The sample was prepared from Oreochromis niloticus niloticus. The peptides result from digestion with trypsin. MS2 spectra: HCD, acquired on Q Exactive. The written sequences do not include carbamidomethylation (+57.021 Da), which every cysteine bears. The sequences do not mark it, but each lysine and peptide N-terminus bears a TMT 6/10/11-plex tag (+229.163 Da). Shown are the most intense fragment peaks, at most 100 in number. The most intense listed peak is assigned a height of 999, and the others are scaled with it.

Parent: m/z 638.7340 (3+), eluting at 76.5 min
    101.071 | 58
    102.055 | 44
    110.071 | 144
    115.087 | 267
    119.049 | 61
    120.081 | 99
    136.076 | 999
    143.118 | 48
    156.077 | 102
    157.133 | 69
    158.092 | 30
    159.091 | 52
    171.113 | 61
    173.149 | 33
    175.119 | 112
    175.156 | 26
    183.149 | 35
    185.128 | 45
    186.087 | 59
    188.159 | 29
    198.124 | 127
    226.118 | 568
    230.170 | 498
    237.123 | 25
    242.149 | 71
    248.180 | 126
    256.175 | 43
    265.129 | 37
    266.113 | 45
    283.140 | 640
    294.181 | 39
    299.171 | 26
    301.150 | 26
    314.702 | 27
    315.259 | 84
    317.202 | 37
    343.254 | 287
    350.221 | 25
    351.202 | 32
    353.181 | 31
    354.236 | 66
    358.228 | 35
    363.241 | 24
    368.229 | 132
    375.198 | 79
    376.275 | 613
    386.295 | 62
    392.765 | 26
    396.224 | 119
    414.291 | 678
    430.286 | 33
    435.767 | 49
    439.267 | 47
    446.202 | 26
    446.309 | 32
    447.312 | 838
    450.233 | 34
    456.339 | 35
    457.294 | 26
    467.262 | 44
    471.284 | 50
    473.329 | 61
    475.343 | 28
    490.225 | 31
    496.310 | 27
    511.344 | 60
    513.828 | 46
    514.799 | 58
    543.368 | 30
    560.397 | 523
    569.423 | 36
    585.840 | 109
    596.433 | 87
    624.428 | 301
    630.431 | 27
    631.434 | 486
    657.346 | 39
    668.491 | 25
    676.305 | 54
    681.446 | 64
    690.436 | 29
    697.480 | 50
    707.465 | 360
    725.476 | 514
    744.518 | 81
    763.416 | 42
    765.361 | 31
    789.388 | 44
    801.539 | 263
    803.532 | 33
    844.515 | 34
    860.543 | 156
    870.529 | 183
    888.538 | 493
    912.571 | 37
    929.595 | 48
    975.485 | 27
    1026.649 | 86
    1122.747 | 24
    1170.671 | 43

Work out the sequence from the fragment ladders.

The neutral mass calculated from the precursor m/z 638.7340 and charge 3+ is 1913.180 Da.

The y ladder begins at 19.018 (water plus a proton) and is read from the C-terminus:
y1 376.275: +357.257 = K(+229.16)
y2 447.312: +71.037 = A
y3 560.397: +113.085 = L/I
y4 631.434: +71.037 = A
y5 744.518: +113.084 = L/I
y6 801.539: +57.021 = G
y7 929.595: +128.056 = Q
y8 1026.649: +97.054 = P
End of the y ladder to MH+: 887.54 = residues left unassigned

b ions in order from the N-terminus, measured from a proton (1.007):
b1 343.254: +342.247 = L/I with the terminal +229.16
b2 414.291: +71.037 = A
b3 511.344: +97.053 = P
b4 624.428: +113.084 = L/I
b5 725.476: +101.048 = T
b6 888.538: +163.062 = Y
b? 1170.671: +282.133 = residues left unassigned

The match is LAPITYPQGLALAK (calculated mass 1913.176 Da). The mass differences alone cannot distinguish L from I.

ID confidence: confident, 99%
Ions assigned: 136.08 (immonium Y) | 447.31 (y2) | 414.29 (b2) | 283.14 (int PQG) | 376.28 (y1) | 226.12 (int PQ) | 560.40 (y3) | 725.48 (b5) | 230.17 (tag ion) | 888.54 (b6) | 631.43 (y4) | 707.47 (b5-H2O) | 624.43 (b4) | 343.25 (b1) | 801.54 (y6) | 870.53 (b6-H2O) | 860.54 (a6) | 198.12 (int PQ-CO) | 396.22 (int PQGL) | 596.43 (a4) | 1026.65 (y8) | 315.26 (a1) | 744.52 (y5) | 242.15 (int GLA) | 157.13 (int LA-CO) | 386.30 (a2) | 171.11 (int GL) | 511.34 (b3) | 186.09 (int QG) | 101.07 (immonium Q) | 697.48 (a5) | 143.12 (int GL-CO) | 929.60 (y7) | 513.83 (y8²⁺) | 185.13 (int LA) | 467.26 (int PQGLA) | 1170.67 (b9) | 912.57 (y7-NH3) | 430.29 (y2-NH3) | 490.23 (int TYPQ) | 158.09 (int QG-CO) | 543.37 (y3-NH3) | 446.20 (int YPQG) | 299.17 (int QGL)